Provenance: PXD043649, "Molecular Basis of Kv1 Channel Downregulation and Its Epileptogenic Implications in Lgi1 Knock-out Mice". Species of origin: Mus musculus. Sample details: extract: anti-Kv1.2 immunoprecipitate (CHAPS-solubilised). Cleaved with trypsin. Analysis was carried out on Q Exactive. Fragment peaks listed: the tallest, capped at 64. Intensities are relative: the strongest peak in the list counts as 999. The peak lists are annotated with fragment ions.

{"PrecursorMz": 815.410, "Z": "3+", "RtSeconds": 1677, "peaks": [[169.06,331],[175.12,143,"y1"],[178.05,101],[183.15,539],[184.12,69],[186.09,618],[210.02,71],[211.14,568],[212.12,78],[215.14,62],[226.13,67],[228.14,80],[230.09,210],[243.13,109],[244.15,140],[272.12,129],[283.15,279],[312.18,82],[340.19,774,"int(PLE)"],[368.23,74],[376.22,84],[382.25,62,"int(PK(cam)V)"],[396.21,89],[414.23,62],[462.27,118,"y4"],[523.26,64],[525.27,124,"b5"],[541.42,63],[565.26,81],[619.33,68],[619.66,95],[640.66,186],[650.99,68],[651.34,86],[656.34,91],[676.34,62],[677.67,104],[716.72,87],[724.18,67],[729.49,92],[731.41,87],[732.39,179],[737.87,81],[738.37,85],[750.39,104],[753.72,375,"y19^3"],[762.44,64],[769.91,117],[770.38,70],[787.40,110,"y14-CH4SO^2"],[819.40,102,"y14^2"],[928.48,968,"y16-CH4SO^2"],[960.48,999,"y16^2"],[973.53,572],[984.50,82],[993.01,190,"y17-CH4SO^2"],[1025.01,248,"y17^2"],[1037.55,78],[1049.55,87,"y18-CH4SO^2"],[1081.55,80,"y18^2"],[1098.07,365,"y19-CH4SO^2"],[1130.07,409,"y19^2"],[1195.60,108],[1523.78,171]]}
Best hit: GQPLEPK(cam)VYTM(ox)GPPREELSSR, 30%; something else, 70%
Precursor neutral mass: 2443.208 Da